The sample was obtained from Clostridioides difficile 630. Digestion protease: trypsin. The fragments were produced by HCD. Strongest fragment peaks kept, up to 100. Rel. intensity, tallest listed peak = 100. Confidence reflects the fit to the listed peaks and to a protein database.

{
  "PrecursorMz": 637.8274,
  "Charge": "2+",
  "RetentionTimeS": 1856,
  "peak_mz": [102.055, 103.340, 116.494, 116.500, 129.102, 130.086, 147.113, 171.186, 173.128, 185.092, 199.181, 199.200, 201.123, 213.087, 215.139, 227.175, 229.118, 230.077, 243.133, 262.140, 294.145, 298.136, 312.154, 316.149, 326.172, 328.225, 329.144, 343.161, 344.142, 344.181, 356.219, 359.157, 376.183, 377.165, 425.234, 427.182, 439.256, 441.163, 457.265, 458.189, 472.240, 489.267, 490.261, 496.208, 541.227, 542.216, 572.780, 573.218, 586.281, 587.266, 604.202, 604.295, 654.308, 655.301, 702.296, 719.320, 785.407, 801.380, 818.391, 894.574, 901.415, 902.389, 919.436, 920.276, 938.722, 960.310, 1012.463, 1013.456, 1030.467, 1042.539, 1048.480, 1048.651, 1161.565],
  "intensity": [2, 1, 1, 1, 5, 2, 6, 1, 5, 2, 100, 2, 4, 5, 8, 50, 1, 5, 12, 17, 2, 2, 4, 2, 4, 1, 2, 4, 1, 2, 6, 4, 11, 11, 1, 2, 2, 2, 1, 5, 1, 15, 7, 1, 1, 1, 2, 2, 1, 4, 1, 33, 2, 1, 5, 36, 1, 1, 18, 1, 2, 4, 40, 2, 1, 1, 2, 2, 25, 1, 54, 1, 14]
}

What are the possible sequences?
LIEDDKLDEGK
Certainty: firm, 98%

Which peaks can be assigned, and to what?
imm(E) 102.055, y1-H2O 129.102, y1-NH3 130.086, y1 147.113, a2 199.181, int(LD-CO) 201.123, int(IE-CO) 215.139, b2 227.175, int(LD) 229.118, int(IE) 243.133, y3-NH3 316.149, a3 328.225, b3 356.219, int(DDK) 359.157, int(DDKL) 472.240, y8 919.436, y9-H2O 1030.467, y9 1048.480, y10 1161.565

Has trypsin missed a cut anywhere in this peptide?
The enzyme failed to cut after K6, giving a count of 1.

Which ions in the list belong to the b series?
b2 and b3.

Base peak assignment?
m/z 199.181 corresponds to a2, i.e. the first 2 residues (LI), charge 1+, minus CO.